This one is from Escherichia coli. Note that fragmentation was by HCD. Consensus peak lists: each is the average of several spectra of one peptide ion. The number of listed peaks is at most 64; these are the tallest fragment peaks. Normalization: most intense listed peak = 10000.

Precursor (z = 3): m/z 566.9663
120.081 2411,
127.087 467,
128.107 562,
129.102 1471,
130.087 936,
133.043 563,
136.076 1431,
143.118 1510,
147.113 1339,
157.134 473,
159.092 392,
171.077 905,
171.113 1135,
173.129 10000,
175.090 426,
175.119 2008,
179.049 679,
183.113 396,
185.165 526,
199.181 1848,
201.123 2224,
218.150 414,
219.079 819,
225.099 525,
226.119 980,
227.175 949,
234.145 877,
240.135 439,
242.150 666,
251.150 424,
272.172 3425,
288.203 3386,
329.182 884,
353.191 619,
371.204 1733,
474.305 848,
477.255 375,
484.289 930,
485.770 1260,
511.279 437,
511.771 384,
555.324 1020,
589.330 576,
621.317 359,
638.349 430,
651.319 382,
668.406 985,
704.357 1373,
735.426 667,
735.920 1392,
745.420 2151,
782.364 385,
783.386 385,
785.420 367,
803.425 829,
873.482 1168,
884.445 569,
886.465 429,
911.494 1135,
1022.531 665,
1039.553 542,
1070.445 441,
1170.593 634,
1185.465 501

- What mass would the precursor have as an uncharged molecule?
  Mass (neutral) 1697.877 Da, computed as (m/z − 1.00728) × 3.

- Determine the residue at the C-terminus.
  K = lysine.

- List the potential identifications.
  SLSGLAMQNELALHSK
How sure: 0.99

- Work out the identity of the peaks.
  173.13 is a2 | 201.12 is b2 | 371.20 is y3 | 129.10 is y1-H2O | 147.11 is y1 | 911.49 is y8 | 555.32 is y5 | 668.41 is y6 | 130.09 is y1-NH3 | 484.29 is y4 | 329.18 is int(SGLA) | 234.15 is y2 | 242.15 is int(GLA) | 1022.53 is y9-NH3 | 1170.59 is y10 | 353.19 is y3-H2O | 1039.55 is y9 | 183.11 is b2-H2O | 511.77 is y9-NH3(2+) | 621.32 is y11(2+)

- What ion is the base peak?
  m/z 173.129 is identified as a2, representing the first 2 residues (SL), charge 1+, minus CO.

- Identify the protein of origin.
  L-serine dehydratase 1 (sdaA, P16095), residues 187 to 202.